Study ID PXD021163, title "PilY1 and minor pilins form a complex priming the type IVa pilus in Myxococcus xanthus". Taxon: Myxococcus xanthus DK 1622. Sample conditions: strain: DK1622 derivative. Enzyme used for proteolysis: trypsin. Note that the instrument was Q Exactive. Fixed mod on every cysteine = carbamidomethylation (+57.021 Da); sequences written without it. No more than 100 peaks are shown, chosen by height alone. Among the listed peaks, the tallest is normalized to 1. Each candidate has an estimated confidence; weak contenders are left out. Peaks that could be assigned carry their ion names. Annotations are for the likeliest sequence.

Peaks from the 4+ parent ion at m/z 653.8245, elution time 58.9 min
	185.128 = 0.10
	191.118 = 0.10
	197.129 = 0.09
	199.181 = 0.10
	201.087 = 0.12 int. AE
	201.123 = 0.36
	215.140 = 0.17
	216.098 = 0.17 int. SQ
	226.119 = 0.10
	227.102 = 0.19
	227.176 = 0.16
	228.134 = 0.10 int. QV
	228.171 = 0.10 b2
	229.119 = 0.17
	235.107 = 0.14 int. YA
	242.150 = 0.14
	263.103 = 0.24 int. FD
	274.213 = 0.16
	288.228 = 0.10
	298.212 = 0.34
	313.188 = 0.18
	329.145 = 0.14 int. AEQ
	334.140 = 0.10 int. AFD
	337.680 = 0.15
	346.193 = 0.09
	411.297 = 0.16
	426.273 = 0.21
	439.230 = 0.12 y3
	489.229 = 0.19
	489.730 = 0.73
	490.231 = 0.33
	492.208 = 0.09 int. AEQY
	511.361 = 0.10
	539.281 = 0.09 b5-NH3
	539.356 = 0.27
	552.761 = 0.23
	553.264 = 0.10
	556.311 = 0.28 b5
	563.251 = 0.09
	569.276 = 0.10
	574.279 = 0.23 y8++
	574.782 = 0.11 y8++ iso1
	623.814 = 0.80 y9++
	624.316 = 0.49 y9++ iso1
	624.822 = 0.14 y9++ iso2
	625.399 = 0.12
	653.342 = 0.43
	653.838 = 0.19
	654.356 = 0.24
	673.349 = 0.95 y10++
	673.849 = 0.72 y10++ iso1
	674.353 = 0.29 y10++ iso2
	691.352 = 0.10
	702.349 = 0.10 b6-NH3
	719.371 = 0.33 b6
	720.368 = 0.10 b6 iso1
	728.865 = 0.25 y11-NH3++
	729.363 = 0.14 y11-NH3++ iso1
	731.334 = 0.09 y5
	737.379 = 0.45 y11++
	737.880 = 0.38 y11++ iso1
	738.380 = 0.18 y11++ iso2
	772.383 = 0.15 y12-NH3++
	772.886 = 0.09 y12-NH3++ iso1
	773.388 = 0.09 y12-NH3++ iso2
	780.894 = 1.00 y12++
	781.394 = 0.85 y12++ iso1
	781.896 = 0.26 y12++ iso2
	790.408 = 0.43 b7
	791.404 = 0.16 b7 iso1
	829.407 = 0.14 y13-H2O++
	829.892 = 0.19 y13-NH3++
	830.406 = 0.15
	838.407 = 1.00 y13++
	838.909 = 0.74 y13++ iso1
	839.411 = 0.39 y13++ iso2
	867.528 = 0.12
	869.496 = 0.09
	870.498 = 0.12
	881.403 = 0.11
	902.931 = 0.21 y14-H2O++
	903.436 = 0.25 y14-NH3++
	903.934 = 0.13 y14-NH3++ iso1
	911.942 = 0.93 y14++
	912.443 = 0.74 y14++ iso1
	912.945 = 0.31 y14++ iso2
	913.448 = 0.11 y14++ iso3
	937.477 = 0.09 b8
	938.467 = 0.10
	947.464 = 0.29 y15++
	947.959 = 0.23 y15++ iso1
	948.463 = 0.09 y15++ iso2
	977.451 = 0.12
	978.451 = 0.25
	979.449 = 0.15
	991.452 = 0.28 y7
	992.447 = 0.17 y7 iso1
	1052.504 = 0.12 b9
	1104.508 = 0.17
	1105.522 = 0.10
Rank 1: VKAEQYAFDSQVVRPYYEYTR 99%
Mods: none
Error: -0.7 ppm
Matched intensity: 68%
Cleavages seen: 13 of 20
From protein: Peptidase, M3 (Thimet oligopeptidase) family (MXAN_5836, Q1D050)
Location: 358-378
Species: Myxococcus xanthus
Measured neutral mass: 2611.269 Da
Order taken from the database: V1-K2, A3-Q5, P15-Y16, Y17-E18, Y19-R21